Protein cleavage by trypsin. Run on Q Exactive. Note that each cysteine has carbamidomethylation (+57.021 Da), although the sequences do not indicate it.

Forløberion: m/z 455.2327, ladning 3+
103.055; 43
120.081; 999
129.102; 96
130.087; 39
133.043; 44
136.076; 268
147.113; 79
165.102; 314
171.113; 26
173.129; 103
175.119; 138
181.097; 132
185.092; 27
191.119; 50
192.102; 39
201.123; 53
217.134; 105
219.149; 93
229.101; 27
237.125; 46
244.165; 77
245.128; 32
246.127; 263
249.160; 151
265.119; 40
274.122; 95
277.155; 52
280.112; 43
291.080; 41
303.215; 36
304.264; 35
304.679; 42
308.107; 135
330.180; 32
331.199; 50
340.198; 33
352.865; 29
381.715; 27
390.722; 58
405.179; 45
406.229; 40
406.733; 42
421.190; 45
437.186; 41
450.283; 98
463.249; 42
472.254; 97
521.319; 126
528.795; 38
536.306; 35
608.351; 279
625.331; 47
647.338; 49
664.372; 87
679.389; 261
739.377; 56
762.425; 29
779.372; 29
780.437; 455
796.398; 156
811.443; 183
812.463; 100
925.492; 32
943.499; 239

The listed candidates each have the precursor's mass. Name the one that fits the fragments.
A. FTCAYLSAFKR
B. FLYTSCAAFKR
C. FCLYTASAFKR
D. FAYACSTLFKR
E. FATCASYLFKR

Chosen: C (FCLYTASAFKR). For the b and y ions, the match counts are 6 for A, 4 for B, 15 for C, 3 for D and 3 for E.

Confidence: high, 99%
Peak assignments: y1 175.119, y2 303.215, y3 450.283, y4 521.319, y5 608.351, y5++ 304.679, y6 679.389, y6++ 340.198, y7 780.437, y7++ 390.722, y8 943.499, y8++ 472.254, y9++ 528.795, y9+++ 352.865, b2 308.107, b3 421.190, y3-NH3++ 217.134, y7-H2O 762.425, y7-H2O++ 381.715, y8-H2O 925.492, y8-H2O++ 463.249, a2 280.112, internal-YT-CO 237.125, internal-CL-CO 246.127, internal-LY-CO 249.160, internal-YT 265.119, internal-CL 274.122, internal-LY 277.155, internal-CLY 437.186, immonium F 120.081, immonium C(cam) 133.043, immonium Y 136.076